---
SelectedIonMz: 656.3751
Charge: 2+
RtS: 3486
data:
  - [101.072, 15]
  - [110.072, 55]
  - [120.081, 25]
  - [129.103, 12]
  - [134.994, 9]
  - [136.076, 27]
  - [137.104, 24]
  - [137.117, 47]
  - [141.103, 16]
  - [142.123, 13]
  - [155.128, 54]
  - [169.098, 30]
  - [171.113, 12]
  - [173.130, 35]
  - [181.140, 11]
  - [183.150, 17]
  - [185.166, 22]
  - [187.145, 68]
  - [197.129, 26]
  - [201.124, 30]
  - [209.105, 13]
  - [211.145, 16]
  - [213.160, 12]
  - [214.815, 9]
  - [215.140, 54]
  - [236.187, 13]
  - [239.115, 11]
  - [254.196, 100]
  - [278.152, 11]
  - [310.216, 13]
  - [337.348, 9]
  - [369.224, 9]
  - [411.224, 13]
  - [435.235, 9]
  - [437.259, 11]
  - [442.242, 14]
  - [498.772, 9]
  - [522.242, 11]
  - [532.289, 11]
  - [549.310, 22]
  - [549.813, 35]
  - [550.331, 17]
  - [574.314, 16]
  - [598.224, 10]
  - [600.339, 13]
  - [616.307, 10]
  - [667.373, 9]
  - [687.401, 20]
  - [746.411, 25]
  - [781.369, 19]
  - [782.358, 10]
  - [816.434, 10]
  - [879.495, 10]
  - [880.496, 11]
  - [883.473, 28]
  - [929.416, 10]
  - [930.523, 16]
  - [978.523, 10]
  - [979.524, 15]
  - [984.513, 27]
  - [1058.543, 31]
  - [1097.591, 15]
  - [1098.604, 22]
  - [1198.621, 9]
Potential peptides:
1) ITLTHTLYDVK[Label:13C(6)15N(2)] (very strong)
Modified residues: a heavy SILAC label on K11; Formula: C54[13C]6H98N12[15N]2O18; Error: +2.4 ppm; Cleavages seen: 9 of 10; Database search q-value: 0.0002; From protein: Kinesin-like protein KIF13B (KIF13B, Q9NQT8); Location: 228-238; Organism: Homo sapiens; Residues whose order the peaks leave open: I1-T2
Ion assignments:
155.128 → y1
254.196 → y2
369.224 → y3
532.289 → y4
746.411 → y6
883.473 → y7
442.242 → y7(2+)
984.513 → y8
1097.591 → y9
549.310 → y9(2+)
215.140 → b2
667.373 → b6
1058.543 → b9
137.117 → y1-H2O
236.187 → y2-H2O
197.129 → b2-H2O
310.216 → b3-H2O
187.145 → a2
239.115 → int(TH)
110.072 → Imm-H
136.076 → Imm-Y

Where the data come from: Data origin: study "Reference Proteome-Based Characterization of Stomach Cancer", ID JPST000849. Species of origin: Homo sapiens. Digestion was done with trypsin. Mass spectrometer: Q Exactive. Fragmentation method: HCD.